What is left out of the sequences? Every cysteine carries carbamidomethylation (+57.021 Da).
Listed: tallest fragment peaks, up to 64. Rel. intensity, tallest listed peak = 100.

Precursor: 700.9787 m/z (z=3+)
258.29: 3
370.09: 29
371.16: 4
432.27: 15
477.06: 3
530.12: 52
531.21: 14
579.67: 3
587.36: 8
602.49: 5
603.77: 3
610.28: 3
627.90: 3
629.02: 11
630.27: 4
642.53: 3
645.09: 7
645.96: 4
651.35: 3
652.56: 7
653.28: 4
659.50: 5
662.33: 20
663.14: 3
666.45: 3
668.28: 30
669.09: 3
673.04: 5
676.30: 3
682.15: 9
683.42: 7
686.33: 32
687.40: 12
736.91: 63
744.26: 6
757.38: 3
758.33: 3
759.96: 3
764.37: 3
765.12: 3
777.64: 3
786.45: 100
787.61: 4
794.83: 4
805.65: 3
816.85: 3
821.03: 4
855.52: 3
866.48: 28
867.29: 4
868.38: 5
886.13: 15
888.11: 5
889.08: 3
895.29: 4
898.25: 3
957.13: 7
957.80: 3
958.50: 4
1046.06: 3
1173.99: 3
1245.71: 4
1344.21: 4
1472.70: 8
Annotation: y3 +PSS[+79.9663] = 370.09, y4 +C = 530.12, y5 +V = 629.02, y8 +DAA = 886.13, b5 = 587.36, b6 +V = 686.33, b14 = 1472.70, b14 2+ = 736.91, b15 2+ +V = 786.45, b16 2+ +C = 866.48, b18 2+ +PS = 958.50, y4-H3PO4 = 432.27, y6-H2O = 682.15, parent-H3PO4 3+ = 668.28, y3 13C = 371.16, b6 13C = 687.40
Suggested sequence: VQPYVVSLAEEDAAVCPSS[+79.9663], 90%; VQPYVVSLAEEDAAVCPS[+79.9663]S, 5%
Localization is not certain.
Chemical formula: C87H138N21O35PS; Calculated monoisotopic mass: 2099.9123 Da; Backbone bonds with an ion: 7 of 18; Observed mass: 2099.914 Da; Order taken from the database: V1-V5, S7-E11, D12-A14, P17-S18

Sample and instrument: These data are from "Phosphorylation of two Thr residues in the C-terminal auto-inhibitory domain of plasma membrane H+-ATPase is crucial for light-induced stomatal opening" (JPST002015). The biological source of the sample is Arabidopsis thaliana. Peptides were generated by digestion with trypsin. What were the spectra measured on? LTQ Orbitrap. Expect fragment mass errors of up to 0.5 m/z.